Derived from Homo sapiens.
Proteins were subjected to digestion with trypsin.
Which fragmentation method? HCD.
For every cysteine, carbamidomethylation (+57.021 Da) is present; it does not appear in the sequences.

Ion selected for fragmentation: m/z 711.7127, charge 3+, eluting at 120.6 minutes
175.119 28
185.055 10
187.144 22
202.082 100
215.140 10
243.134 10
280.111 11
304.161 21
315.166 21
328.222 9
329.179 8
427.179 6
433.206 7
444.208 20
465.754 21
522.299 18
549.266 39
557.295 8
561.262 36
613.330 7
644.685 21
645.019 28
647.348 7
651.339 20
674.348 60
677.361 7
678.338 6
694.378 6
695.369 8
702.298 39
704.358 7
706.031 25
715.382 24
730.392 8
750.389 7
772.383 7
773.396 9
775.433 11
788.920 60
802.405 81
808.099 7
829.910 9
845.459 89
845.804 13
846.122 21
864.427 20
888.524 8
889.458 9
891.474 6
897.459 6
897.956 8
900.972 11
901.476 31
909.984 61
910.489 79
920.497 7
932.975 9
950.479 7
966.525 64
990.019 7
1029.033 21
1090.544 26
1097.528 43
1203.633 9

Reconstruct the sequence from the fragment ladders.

The precursor, m/z 711.7127 with charge state 3+, has neutral mass 2132.116 Da.

y ladder (C-terminus first), start = water + proton (19.018):
y1 175.119: +156.101 = R
y2 304.161: +129.042 = E
y3 433.206: +129.045 = E
y4 561.262: +128.056 = Q
y5 674.348: +113.086 = L/I
y6 802.405: +128.057 = Q
What is left from the last y ion to MH+: 1330.72 = an unassigned stretch

Here is the b series, read from the N-terminus and starting from a proton (1.007):
b2 202.082: +201.075 = possibly N + S
b3 315.166: +113.084 = L/I
b4 444.208: +129.042 = E
b5 557.295: +113.087 = L/I
b6 704.358: +147.063 = F
b(n) 1090.544: +386.186 = an unassigned stretch
b(n) 1203.633: +113.089 = L/I

Joining the ladders at b 1203.633 and y 802.405: 128.09 = K

From these steps alone: (201.075 Da)LELF(386.186 Da)LKQLQEER. L stands for leucine or isoleucine, which have the same mass.

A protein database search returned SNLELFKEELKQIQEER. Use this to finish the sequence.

201.075 Da is SN, whose residues add up to 201.075.
386.186 Da is KEE, whose residues add up to 386.180.
The whole peptide comes to 2132.111 Da, against 2132.116 measured.

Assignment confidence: 99%
Matched peaks: 175.119: y(1), 185.055: b(2)-NH3, 202.082: b(2), 215.140: LE-CO internal, 243.134: LE internal, 304.161: y(2), 315.166: b(3), 427.179: b(4)-NH3, 433.206: y(3), 444.208: b(4), 465.754: y(7)++, 522.299: y(8)++, 557.295: b(5), 561.262: y(4), 644.685: y(15)+++, 645.019: y(15)+++ isotope, 651.339: y(10)++, 674.348: y(5), 704.358: b(6), 706.031: prec-NH3+++, 715.382: y(11)++, 730.392: b(12)++, 788.920: y(12)++, 802.405: y(6), 845.459: y(13)++, 900.972: y(14)-H2O++, 901.476: y(14)-NH3++, 909.984: y(14)++, 910.489: y(14)++ isotope, 966.525: y(15)++, 1090.544: b(9), 1203.633: b(10)